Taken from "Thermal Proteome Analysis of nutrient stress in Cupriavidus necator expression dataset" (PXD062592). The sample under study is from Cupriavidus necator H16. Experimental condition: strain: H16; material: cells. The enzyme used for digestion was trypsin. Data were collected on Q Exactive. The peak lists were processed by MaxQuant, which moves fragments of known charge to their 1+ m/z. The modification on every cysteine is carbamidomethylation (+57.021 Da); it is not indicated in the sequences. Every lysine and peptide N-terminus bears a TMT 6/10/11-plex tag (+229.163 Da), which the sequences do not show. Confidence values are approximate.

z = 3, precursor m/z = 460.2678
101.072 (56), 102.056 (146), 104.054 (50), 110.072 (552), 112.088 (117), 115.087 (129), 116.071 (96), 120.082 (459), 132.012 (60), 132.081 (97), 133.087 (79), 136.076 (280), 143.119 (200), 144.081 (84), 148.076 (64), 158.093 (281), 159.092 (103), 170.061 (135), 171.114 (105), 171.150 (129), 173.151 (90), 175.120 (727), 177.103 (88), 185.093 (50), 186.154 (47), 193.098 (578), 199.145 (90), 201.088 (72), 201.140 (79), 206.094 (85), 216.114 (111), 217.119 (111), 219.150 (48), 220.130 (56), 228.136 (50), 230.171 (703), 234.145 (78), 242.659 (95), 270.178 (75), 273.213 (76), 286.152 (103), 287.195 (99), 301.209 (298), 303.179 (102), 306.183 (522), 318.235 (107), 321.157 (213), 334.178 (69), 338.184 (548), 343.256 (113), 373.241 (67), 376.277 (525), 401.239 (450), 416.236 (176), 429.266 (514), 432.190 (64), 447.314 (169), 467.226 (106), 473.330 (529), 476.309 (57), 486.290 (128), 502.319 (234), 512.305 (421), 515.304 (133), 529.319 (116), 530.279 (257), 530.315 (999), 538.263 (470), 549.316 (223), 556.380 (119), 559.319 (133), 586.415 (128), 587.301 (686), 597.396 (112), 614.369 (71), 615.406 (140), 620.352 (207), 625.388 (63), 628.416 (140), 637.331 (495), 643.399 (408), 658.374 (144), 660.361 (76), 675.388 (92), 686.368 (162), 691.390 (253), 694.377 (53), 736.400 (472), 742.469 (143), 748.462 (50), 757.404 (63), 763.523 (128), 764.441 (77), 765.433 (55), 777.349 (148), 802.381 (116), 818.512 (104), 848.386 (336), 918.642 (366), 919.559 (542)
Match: AQTIVVAEYR
Reliability: high
Formula: C59[13C]4H104N15[15N]O18
Mass error: -0.2 ppm
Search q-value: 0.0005
Protein: Large ribosomal subunit protein uL10 (rplJ, Q0K604)
Observed mass: 1377.782 Da
Fragment matches:
101.072	imm(Q)
102.056	imm(E)
112.088	imm(R-NH3)
136.076	imm(Y)
158.093	y1-NH3
175.120	y1
230.171	tag ion
273.213	a1
301.209	b1
321.157	y2-NH3
338.184	y2
429.266	b2
467.226	y3
502.319	a3
512.305	b3-H2O
530.315	b3
538.263	y4
615.406	a4
625.388	b4-H2O
637.331	y5
643.399	b4
736.400	y6
742.469	b5